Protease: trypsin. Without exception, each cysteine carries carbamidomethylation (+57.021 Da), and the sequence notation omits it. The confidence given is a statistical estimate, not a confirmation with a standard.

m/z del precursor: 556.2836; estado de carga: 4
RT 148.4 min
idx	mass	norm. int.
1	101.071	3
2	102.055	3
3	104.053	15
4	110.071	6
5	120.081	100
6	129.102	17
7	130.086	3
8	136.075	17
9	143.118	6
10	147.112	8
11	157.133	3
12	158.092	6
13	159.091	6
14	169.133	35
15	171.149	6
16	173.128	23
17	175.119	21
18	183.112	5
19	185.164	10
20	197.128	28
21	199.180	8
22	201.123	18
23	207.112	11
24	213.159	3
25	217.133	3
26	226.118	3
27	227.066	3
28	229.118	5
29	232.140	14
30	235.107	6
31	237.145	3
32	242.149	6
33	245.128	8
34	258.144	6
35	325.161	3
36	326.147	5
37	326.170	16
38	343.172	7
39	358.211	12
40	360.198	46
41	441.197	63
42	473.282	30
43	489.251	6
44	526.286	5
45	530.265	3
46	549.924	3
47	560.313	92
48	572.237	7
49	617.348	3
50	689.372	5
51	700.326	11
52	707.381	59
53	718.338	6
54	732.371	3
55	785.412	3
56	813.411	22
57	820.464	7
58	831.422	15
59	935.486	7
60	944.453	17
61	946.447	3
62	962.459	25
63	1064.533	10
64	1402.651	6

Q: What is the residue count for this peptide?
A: Length: 19 residues.

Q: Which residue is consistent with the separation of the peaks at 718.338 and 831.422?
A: Observed difference: 113.084. Matching residue: leucine or isoleucine (L/I). Residue mass: 113.084.

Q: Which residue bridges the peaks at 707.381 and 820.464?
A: Peak-to-peak difference 113.083; matches leucine or isoleucine (L/I), residue mass 113.084.

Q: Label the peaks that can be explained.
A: 101.07: imm. Q, 102.06: a1, 104.05: imm. M, 120.08: imm. F, 158.09: y1-17, 169.13: int. PV-28, 173.13: int. SI-28, 175.12: y1, 183.11: int. SI-18, 197.13: int. PV, 201.12: int. SI, 207.11: int. FS-28, 217.13: int. PF-28, 229.12: int. VE, 232.14: y2, 235.11: int. FS, 237.15: y4(2+), 242.15: int. IQ, 245.13: int. PF, 326.17: int. PVE, 343.17: y3-17, 358.21: int. PFL, 360.20: y3, 441.20: int. PVED, 473.28: y4, 489.25: int. PFLM, 530.27: b9(2+), 560.31: y5, 689.37: y6-18, 700.33: b6-18, 707.38: y6, 718.34: b6, 813.41: b7-18, 820.46: y7, 831.42: b7, 935.49: y8, 944.45: b8-18, 962.46: b8, 1064.53: y9, 1402.65: b12

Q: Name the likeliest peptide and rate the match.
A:
1. ETDKPFLMPVEDIFSIQGR	high, 99%

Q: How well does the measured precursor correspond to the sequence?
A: We calculate m/z 556.2845, so the error is -1.6 ppm.